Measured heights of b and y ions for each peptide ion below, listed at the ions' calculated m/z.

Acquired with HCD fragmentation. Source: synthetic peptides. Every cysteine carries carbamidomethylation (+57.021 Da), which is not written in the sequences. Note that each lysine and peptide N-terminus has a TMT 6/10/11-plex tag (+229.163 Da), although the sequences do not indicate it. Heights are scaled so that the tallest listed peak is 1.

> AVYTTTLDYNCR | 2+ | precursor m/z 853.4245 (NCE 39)
<pre>
(175.119 | 0.24) "y1"
(301.207 | 0.98) "b1"
(335.150 | 0.10) "y2"
(400.276 | 0.57) "b2"
(449.193 | 0.09) "y3"
(563.339 | 0.28) "b3"
(612.256 | 1.00) "y4"
(664.387 | 0.19) "b4"
(727.283 | 0.08) "y5"
(765.434 | 0.11) "b5"
(840.367 | 0.05) "y6"
(866.482 | 0.12) "b6"
(941.415 | 0.06) "y7"
(979.566 | 0.02) "b7"
(1042.462 | 0.07) "y8"
(1094.593 | 0.19) "b8"
(1143.510 | 0.10) "y9"
(1257.656 | 0.02) "b9"
(1306.573 | 0.13) "y10"
(1371.699 | 0.01) "b10"
(1405.642 | 0.09) "y11"
</pre>

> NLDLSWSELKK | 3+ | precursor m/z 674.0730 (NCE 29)
<pre>
(344.213 | 0.13) "b1"
(367.270 | 0.04) "y2^2"
(376.276 | 0.17) "y1"
(423.812 | 0.27) "y3^2"
(457.297 | 0.05) "b2"
(488.334 | 0.08) "y4^2"
(531.850 | 0.17) "y5^2"
(572.324 | 0.48) "b3"
(624.889 | 0.10) "y6^2"
(685.408 | 0.05) "b4"
(724.948 | 1.00) "y8^2"
(733.534 | 0.09) "y2"
(772.440 | 0.09) "b5"
(782.461 | 0.24) "y9^2"
(822.972 | 0.21) "b10^2"
(839.003 | 0.18) "y10^2"
(1174.594 | 0.11) "b8"
</pre>

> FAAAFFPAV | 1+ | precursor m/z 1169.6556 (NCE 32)
<pre>
(189.123 | 0.02) "y2"
(286.176 | 0.17) "y3"
(377.239 | 0.30) "b1"
(433.245 | 0.05) "y4"
(448.276 | 0.40) "b2"
(519.313 | 0.63) "b3"
(590.350 | 1.00) "b4"
(737.418 | 0.53) "b5"
(884.487 | 0.10) "b6"
</pre>

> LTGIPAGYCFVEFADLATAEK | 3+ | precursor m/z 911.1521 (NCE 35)
<pre>
(343.254 | 0.13) "b1"
(376.276 | 0.58) "y1"
(501.323 | 0.11) "b3"
(505.318 | 0.46) "y2"
(576.355 | 0.35) "y3"
(614.407 | 1.00) "b4"
(677.403 | 0.50) "y4"
(748.440 | 0.40) "y5"
(782.497 | 0.18) "b6"
(839.519 | 0.23) "b7"
(861.524 | 0.14) "y6"
(976.551 | 0.15) "y7"
(1002.582 | 0.30) "b8"
(1047.588 | 0.07) "y8"
(1162.613 | 0.23) "b9"
(1194.657 | 0.10) "y9"
(1309.681 | 0.16) "b10"
(1323.699 | 0.06) "y10"
(1408.750 | 0.09) "b11"
(1422.768 | 0.05) "y11"
(1537.792 | 0.06) "b12"
</pre>

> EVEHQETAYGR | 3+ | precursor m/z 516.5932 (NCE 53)
<pre>
(175.119 | 0.22) "y1"
(232.140 | 0.09) "y2"
(359.213 | 1.00) "b1"
(362.695 | 0.07) "b4^2"
(395.204 | 0.08) "y3"
(426.724 | 0.02) "b5^2"
(458.281 | 0.48) "b2"
(466.241 | 0.08) "y4"
(567.289 | 0.10) "y5"
(587.324 | 0.53) "b3"
(724.383 | 0.04) "b4"
(824.390 | 0.02) "y7"
</pre>

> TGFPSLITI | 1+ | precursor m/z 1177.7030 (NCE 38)
<pre>
(233.150 | 0.04) "y2"
(331.218 | 0.27) "b1"
(388.239 | 0.77) "b2"
(535.308 | 1.00) "b3"
(632.361 | 0.07) "b4"
(643.403 | 0.02) "y6"
(719.393 | 0.53) "b5"
(832.477 | 0.28) "b6"
(945.561 | 0.09) "b7"
(1046.608 | 0.02) "b8"
</pre>